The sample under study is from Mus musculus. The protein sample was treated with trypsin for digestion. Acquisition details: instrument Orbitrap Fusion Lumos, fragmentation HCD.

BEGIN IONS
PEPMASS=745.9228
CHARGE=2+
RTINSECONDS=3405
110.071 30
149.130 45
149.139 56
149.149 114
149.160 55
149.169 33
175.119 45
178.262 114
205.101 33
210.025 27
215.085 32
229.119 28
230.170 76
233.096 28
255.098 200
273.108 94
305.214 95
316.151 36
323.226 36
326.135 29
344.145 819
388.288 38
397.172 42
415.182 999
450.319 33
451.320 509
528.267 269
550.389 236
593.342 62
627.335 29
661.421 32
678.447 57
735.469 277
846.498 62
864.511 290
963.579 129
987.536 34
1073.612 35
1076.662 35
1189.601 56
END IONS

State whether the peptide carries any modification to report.
Yes (acetylation on the N-terminus and a TMTpro tag on K11).

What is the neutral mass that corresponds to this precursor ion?
1489.831 Da, the result of (m/z minus 1.00728) times 2.

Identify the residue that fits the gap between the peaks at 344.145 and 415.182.
Peak-to-peak difference 71.037; matches alanine (A), residue mass 71.037.

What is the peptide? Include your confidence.
[+42.0106]-TEAALVEGQVK[+304.2071]
Confidence: very high
Lower-ranked matches: none

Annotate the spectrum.
229.119 -> int(VE); 255.098 -> b2-H2O+; 273.108 -> b2+; 305.214 -> whole tag; 316.151 -> a3+; 326.135 -> b3-H2O+; 344.145 -> b3+; 397.172 -> b4-H2O+; 415.182 -> b4+; 451.320 -> y1+; 528.267 -> b5+; 550.389 -> y2+; 627.335 -> b6+; 661.421 -> y3-NH3+; 678.447 -> y3+; 735.469 -> y4+; 846.498 -> y5-H2O+; 864.511 -> y5+; 963.579 -> y6+; 1076.662 -> y7+

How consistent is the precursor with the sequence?
The calculated m/z comes out at 745.9229, for an error of -0.1 ppm.

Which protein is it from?
Protein Dok-7 (Dok7, Q18PE0), residues 2 to 12.